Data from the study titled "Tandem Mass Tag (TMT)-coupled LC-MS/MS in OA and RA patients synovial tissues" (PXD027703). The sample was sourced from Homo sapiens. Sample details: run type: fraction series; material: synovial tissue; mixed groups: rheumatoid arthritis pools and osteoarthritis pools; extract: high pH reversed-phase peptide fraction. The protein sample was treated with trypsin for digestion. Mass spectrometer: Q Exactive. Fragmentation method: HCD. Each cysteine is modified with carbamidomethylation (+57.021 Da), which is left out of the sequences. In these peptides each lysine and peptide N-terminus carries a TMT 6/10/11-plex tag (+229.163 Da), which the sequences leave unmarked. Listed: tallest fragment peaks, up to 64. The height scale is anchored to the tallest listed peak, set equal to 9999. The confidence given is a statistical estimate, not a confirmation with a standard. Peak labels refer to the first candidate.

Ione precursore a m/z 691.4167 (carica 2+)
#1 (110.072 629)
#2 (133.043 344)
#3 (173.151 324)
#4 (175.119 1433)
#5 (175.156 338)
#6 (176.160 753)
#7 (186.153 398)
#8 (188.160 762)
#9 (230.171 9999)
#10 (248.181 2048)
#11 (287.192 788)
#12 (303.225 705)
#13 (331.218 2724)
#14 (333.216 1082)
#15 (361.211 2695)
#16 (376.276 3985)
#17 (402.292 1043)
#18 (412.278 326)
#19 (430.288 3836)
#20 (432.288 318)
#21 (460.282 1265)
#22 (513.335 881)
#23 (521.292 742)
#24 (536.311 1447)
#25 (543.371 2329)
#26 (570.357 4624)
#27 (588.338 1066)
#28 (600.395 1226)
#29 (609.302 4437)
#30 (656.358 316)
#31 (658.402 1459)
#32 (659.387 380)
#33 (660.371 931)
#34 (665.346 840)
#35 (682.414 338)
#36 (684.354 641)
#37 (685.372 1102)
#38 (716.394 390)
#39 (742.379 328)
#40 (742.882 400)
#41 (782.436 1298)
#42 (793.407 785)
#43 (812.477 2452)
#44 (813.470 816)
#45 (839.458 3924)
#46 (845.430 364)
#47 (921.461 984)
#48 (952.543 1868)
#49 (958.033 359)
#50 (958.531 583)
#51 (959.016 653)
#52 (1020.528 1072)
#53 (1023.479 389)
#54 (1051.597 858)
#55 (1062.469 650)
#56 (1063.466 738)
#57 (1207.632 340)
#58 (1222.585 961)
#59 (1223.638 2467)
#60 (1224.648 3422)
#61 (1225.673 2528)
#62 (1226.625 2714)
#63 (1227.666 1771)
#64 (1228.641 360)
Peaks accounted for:
  376.276 y1
  513.335 y2
  570.357 y3
  782.436 y5
  839.458 y6
  952.543 y7
  331.218 b1
  430.288 b2
  543.371 b3
  600.395 b4
  812.477 b6
  412.278 b2-H2O
  303.225 a1
  402.292 a2
  682.414 precursor-H2O++
  110.072 H immonium
  230.171 tag ion
Sequences that fit:
#1 TVIGPDGHK (99%)
Modifications: only the fixed ones
Monoisotopic mass: 1380.8131 Da
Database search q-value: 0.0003
Protein match: Fibrinogen alpha chain (FGA, P02671)
Position in protein: 468-476
Organism: Homo sapiens
Residues the ladder does not order: P5-D6
Further peaks fit a co-eluting peptide: MVQQECK, 2+, precursor 690.88. Ions: b2 460.282, y2 536.311, b3 588.338, y3 665.346, b4 716.394, y4 793.407, y5 921.461